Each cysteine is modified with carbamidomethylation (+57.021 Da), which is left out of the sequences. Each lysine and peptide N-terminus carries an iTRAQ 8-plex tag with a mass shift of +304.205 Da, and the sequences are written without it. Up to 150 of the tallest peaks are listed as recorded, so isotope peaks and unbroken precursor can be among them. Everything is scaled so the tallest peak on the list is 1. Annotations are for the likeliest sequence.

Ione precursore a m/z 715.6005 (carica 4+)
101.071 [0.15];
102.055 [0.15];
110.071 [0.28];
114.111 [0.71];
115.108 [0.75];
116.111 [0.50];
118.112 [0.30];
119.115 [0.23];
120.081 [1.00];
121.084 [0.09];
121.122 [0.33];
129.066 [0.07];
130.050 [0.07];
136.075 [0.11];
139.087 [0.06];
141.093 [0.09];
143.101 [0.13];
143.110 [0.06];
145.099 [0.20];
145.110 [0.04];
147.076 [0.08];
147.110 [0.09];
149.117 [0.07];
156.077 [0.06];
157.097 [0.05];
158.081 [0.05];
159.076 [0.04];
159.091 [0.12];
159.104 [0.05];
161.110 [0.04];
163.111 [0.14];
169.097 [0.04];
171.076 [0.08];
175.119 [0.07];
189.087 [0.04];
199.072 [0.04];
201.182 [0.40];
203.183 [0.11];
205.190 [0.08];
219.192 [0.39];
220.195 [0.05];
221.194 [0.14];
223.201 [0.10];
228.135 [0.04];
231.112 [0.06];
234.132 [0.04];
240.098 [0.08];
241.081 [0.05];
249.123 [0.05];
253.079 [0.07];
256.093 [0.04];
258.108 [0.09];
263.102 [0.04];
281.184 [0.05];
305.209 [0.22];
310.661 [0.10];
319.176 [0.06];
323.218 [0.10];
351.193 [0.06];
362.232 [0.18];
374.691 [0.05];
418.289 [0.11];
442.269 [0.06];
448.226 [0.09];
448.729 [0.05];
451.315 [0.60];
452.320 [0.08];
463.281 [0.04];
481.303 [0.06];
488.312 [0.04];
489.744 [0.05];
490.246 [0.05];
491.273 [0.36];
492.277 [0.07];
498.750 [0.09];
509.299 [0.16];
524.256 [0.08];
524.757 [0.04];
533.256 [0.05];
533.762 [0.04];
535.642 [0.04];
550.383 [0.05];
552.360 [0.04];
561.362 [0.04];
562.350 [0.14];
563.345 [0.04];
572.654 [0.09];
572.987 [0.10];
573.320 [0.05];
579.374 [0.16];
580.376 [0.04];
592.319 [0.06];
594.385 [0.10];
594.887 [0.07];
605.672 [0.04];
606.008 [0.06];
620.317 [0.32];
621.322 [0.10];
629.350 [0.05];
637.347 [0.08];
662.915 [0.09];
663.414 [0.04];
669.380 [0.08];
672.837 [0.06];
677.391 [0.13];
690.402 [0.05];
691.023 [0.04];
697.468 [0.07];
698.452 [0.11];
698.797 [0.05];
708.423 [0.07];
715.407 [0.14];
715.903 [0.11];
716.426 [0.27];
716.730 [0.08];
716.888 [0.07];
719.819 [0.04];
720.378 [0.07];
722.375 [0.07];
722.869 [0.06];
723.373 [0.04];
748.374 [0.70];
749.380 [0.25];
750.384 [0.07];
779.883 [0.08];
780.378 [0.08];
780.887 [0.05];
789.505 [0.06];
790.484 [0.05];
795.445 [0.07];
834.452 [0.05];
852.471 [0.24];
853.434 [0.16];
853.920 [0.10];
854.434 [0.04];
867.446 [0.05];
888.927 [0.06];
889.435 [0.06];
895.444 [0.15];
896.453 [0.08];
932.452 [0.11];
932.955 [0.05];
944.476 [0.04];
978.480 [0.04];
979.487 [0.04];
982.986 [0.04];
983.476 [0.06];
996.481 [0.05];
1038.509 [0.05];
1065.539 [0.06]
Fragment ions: y1+ 451.32, y2+ 579.37, y3+ 708.42, y4+ 795.45, y5+ 852.47, y9++ 672.84, y10++ 722.38, y11++ 779.88, y12++ 853.43, y13++ 888.93, y14++ 932.45, y15++ 982.99, b1+ 362.23, b2+ 491.27, b3+ 620.32, b4+ 748.37, b5+ 895.44, b6+ 996.48, y2-H2O+ 561.36, y2-NH3+ 562.35, y3-H2O+ 690.40, y5-H2O+ 834.45, b6-H2O+ 978.48, b6-NH3+ 979.49, a2+ 463.28, a3+ 592.32, a4+ 720.38, a5+ 867.45, imm. Q 101.07, imm. E 102.06, tag ion 305.21, reporter 114.11, reporter 115.11, reporter 116.11, reporter 118.11, reporter 119.12, reporter 121.12, y1+ isotope 452.32, b2+ isotope 492.28, y2+ isotope 580.38, b3+ isotope 621.32, b4+ isotope 749.38, b4+ 2nd isotope 750.38, y11++ isotope 780.38, y11++ 2nd isotope 780.89, y13++ isotope 889.44, b5+ isotope 896.45, y14++ isotope 932.96
Top candidate: GEEQFTSAFDVQENVGSEQK plus a sodium ion in place of a proton (+21.982 Da), site not determined, probability 90%
Neutral mass: 2858.373 Da

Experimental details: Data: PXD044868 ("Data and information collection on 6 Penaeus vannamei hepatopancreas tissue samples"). Sampled organism(s): Penaeus vannamei. Sample details: material: hepatopancreas; treatment: white spot syndrome virus infection; time: 12 h post infection. Proteolysis was carried out with trypsin. Acquisition instrument: Q Exactive HF.